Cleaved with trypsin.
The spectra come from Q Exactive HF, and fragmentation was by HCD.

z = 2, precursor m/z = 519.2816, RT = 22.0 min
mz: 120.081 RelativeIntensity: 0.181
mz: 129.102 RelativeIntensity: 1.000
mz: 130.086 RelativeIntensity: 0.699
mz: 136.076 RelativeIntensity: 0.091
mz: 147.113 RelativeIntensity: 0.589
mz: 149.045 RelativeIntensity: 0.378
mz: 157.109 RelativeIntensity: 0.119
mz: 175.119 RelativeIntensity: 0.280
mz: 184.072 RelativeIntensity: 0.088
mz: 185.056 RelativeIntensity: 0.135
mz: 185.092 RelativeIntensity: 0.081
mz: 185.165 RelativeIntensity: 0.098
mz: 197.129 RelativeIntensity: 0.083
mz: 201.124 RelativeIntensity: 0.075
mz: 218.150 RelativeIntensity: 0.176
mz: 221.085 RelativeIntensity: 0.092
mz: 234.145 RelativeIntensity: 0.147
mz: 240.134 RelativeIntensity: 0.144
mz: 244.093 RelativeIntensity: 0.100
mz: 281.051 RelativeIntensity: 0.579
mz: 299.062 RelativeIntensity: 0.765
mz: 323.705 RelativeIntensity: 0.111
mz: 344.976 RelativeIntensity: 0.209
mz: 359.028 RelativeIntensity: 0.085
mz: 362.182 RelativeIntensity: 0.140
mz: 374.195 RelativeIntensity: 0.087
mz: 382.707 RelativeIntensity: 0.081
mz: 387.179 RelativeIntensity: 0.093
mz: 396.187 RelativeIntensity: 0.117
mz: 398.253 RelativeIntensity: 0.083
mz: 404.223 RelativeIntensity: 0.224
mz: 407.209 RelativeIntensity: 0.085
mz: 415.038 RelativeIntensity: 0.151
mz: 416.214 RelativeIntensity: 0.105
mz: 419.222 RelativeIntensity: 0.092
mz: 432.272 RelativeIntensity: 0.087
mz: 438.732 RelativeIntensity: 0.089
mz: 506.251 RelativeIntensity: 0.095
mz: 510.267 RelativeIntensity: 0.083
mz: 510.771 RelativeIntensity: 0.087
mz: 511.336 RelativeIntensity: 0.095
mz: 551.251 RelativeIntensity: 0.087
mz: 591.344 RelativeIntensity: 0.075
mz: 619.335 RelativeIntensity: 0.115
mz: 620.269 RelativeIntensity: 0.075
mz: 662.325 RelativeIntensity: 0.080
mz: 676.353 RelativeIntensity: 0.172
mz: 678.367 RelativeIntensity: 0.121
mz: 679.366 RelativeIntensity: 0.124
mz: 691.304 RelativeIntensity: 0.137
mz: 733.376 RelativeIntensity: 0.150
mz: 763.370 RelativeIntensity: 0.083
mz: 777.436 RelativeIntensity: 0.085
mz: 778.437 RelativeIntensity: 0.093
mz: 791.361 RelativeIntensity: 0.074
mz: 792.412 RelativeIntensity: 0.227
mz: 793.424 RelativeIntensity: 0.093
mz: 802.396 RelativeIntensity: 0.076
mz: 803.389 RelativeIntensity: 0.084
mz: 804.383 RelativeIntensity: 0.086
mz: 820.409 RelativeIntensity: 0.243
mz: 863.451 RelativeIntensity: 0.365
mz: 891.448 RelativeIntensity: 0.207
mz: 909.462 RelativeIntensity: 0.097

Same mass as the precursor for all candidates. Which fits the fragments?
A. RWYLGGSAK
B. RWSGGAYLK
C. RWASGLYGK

A, peptide RWYLGGSAK. Ion types: b and y; matched: 9 for A, 2 for B and 2 for C.

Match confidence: high
Peaks accounted for: 129.102 y1-H2O, 130.086 y1-NH3, 136.076 immonium Y, 147.113 y1, 201.124 y2-NH3, 218.150 y2, 419.222 y5, 506.251 b3, 510.771 precursor-NH3 2+, 591.344 a4, 619.335 b4, 676.353 b5, 733.376 b6, 792.412 a7, 802.396 b7-H2O, 803.389 b7-NH3, 820.409 b7, 863.451 a8, 891.448 b8